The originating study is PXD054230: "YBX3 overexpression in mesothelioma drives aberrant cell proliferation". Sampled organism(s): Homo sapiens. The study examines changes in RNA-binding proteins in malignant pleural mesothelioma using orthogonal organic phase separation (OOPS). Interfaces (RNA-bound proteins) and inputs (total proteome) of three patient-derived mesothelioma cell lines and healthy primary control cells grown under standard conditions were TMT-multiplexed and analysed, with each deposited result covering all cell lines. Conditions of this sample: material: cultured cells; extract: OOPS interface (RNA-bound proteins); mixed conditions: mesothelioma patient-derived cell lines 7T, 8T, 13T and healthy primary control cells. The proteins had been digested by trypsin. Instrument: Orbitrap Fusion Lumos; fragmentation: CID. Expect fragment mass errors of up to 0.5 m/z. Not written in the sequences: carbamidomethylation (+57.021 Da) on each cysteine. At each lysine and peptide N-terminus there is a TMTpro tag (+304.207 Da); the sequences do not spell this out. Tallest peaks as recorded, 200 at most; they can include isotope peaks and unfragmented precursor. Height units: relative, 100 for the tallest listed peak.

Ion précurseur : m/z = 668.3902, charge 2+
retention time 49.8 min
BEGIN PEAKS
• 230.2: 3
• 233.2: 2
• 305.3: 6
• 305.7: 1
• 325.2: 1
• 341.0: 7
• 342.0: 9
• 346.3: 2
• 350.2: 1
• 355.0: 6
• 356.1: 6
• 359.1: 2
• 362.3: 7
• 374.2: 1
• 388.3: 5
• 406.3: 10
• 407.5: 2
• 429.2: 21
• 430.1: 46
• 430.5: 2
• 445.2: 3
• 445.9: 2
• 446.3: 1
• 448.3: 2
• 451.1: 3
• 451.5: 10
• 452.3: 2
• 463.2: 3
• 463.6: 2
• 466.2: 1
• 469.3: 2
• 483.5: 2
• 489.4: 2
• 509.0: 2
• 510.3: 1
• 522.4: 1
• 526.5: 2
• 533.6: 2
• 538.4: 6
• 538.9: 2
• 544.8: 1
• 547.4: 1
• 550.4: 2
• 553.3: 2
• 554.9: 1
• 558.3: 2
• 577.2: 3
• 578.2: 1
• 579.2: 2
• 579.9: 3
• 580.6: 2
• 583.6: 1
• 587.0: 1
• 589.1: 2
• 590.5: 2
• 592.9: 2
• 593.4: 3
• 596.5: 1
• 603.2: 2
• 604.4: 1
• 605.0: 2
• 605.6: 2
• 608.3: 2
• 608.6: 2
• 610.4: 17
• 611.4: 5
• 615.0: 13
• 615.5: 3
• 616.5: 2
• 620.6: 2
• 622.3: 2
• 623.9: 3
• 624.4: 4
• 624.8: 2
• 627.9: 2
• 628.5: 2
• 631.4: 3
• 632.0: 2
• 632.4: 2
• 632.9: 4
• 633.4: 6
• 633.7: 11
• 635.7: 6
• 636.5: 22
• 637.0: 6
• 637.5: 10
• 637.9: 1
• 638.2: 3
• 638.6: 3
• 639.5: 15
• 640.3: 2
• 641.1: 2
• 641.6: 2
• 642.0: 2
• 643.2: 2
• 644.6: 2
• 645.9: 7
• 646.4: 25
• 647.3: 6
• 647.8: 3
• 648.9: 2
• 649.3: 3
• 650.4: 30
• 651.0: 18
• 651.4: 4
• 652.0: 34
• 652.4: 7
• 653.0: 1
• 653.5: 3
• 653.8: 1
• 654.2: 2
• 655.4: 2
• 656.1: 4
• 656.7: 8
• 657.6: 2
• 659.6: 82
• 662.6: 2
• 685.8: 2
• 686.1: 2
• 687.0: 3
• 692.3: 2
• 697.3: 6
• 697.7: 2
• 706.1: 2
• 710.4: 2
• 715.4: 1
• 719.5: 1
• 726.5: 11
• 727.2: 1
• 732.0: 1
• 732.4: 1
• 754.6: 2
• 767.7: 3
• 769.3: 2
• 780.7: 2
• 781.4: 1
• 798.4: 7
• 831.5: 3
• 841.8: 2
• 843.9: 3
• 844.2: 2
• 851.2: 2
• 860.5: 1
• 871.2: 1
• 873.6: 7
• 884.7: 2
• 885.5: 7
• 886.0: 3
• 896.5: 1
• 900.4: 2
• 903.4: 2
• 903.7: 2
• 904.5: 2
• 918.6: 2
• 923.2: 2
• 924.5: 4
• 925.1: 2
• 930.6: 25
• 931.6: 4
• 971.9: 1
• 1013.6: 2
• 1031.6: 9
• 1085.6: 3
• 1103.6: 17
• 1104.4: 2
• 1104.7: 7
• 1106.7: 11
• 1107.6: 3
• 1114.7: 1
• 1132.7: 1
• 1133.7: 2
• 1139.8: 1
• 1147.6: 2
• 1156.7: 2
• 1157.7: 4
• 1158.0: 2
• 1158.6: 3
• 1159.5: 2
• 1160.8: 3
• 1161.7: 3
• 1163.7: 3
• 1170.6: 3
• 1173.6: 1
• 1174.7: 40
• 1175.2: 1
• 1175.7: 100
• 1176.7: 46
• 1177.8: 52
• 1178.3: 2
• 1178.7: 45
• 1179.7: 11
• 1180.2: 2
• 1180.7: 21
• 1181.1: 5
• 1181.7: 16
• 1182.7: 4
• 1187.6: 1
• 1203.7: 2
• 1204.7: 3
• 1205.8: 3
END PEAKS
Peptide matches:
1) TGFSTSK	confident, 99%
Mods: only the fixed ones | Chemical formula: C47[13C]14H100N10[15N]4O18 | Calculated mass: 1334.7691 Da | Precursor error: -2.4 ppm | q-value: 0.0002 | Organism: Homo sapiens | Neutral mass: 1334.766 Da | Order not fixed by the main ion series: none
Annotated peaks: {"406.3": "b1", "407.5": "b1 iso1", "445.2": "b2-H2O", "451.5": "y1", "452.3": "y1 iso1", "463.2": "b2", "538.4": "y2", "610.4": "b3", "611.4": "b3 iso1", "639.5": "y3", "640.3": "y3 iso1", "659.6": "precursor-H2O++", "697.3": "b4", "726.5": "y4", "798.4": "b5", "873.6": "y5", "885.5": "b6", "930.6": "y6", "931.6": "y6 iso1"}